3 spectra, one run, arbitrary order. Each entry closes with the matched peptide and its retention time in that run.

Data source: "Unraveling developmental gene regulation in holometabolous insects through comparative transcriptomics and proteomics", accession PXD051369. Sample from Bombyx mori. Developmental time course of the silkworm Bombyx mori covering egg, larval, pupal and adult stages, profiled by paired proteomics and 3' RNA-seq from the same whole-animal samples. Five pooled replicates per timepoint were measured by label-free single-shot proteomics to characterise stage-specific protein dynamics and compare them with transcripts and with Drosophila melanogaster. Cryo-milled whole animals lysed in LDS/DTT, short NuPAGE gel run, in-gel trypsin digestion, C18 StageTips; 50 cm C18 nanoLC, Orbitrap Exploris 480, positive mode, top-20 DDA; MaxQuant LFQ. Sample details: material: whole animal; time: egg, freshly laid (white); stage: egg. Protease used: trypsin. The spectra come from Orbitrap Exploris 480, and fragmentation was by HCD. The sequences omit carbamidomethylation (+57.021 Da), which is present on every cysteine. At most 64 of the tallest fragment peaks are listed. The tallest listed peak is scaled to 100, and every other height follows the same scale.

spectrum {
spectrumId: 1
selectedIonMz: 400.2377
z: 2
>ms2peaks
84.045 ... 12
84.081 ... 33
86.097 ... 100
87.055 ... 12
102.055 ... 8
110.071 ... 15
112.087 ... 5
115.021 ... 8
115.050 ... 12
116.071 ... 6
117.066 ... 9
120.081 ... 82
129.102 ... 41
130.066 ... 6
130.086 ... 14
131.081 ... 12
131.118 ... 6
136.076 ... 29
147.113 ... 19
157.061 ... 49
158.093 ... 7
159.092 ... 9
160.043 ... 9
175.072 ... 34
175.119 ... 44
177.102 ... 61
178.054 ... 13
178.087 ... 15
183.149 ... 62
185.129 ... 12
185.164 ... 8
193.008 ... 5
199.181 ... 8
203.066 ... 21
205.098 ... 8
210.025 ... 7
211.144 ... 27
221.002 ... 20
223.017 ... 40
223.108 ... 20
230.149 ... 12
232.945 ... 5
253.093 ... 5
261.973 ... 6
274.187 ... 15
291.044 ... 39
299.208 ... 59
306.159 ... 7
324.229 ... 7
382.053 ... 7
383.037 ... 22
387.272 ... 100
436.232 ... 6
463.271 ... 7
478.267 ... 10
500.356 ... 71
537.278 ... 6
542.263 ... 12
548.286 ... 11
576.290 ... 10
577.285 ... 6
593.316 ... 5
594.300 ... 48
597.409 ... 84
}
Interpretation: SDPIIVR - 98%
Peak assignments: Imm-L/I at 86.097, Imm-R-NH3 at 112.087, y1-NH3+ at 158.093, a2+ at 175.072, y1+ at 175.119, b2+ at 203.066, y2+ at 274.187, y5++ at 299.208, int PII at 324.229, y3+ at 387.272, y4+ at 500.356, y5+ at 597.409
Recorded at 51.3 min

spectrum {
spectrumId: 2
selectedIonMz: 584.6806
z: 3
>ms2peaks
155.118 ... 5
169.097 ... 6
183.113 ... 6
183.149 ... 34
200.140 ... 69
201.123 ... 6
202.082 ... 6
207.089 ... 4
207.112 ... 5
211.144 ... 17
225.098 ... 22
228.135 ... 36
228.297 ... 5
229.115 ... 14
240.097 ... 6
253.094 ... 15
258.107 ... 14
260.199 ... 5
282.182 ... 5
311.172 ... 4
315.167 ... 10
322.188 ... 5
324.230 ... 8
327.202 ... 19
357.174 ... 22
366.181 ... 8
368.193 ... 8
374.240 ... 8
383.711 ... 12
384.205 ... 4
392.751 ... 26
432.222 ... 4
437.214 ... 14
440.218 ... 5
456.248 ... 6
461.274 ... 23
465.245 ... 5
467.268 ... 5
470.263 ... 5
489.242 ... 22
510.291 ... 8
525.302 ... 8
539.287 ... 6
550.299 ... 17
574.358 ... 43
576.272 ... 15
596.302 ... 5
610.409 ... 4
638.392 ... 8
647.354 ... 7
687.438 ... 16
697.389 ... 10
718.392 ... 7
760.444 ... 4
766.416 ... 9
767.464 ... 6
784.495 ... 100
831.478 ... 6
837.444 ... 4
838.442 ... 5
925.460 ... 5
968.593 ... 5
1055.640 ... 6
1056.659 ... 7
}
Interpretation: NIVEQISALPILSNLK - 99%
Peak assignments: int IS-H2O at 183.113, int LP-CO at 183.149, a2+ at 200.140, int IS at 201.123, int SN at 202.082, int LP at 211.144, b2+ at 228.135, int EQ-H2O at 240.097, int EQ at 258.107, y2+ at 260.199, int ALP at 282.182, int LSN at 315.167, int LPI at 324.230, b3+ at 327.202, y3+ at 374.240, y7++ at 392.751, b4+ at 456.248, y4+ at 461.274, int IVEQ at 470.263, int PILSN at 525.302, y5+ at 574.358, int PILSNL at 638.392, y6+ at 687.438, b6+ at 697.389, b7-H2O+ at 766.416, y7-NH3+ at 767.464, y7+ at 784.495, b8-H2O+ at 837.444, b8-NH3+ at 838.442, y10+ at 1055.640
Recorded at 114.1 min

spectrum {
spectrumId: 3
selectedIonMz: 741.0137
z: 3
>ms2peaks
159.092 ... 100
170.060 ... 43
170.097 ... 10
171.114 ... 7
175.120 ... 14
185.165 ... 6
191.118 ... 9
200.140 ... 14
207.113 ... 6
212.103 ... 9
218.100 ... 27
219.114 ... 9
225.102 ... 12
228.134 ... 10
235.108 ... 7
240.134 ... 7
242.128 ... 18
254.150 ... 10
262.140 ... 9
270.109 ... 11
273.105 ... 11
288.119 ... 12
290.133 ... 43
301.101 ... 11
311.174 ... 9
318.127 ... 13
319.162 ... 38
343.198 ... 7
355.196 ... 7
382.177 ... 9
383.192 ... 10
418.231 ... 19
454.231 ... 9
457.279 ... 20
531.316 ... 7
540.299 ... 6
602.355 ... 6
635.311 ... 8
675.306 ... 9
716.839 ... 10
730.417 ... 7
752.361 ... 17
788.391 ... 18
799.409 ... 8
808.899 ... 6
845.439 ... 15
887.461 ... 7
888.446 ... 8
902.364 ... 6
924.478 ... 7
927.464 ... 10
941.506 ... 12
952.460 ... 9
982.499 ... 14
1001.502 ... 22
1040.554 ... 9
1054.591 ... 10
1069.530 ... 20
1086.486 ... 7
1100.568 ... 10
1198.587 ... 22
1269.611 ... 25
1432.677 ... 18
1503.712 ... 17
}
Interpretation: WMEGTIAYAESHDQALVGDK - 99%
Peak assignments: Imm-W at 159.092, int AY-CO at 207.113, int AY at 235.108, y2+ at 262.140, int EGT-H2O at 270.109, int EGT at 288.119, a2+ at 290.133, b2+ at 318.127, y3+ at 319.162, int GTIA at 343.198, y4+ at 418.231, y5+ at 531.316, y6+ at 602.355, y12++ at 635.311, y13++ at 716.839, y7+ at 730.417, y14++ at 752.361, y15++ at 808.899, y8+ at 845.439, y18++ at 952.460, y9+ at 982.499, y10+ at 1069.530, y11+ at 1198.587, y12+ at 1269.611, y13+ at 1432.677, y14+ at 1503.712
Recorded at 86.1 min